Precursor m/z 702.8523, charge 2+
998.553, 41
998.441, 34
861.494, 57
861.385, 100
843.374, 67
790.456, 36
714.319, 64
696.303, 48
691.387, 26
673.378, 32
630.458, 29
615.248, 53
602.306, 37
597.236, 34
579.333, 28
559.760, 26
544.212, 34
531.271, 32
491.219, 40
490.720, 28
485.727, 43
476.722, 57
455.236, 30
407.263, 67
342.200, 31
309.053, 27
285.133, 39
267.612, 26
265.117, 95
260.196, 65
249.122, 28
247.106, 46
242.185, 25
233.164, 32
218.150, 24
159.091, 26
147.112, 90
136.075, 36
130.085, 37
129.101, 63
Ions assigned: 129.101: y1-H2O, 130.085: y1-NH3, 136.075: Imm-Y, 147.112: y1, 242.185: y2-H2O, 260.196: y2, 265.117: a2, 285.133: int(FH), 407.263: y3, 455.236: int(HAVF), 490.720: b8-H2O++, 531.271: int(VFHF), 544.212: b4, 597.236: b5-H2O, 615.248: b5, 691.387: y5, 696.303: b6-H2O, 714.319: b6, 790.456: y6, 843.374: b7-H2O, 861.385: b7, 861.494: y7, 998.441: b8, 998.553: y8
Sequence: EYNHAVFHFLK (almost certain, 99%)
Mods: none
Chemical formula: C68H93N17O16
Theoretical neutral mass: 1403.6986 Da
Mass error: -6.1 ppm
Bond coverage: 8 of 10
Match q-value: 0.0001
Source protein: Phosphoadenosine phosphosulfate reductase (Fjoh_3011, A5FFI6)
Position in protein: 206-216
Observed mass: 1403.690 Da
Order taken from the database: E1-N3

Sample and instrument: Sample: Flavobacterium johnsoniae UW101. Proteolysis was carried out with trypsin. Instrument used: Orbitrap Fusion Lumos.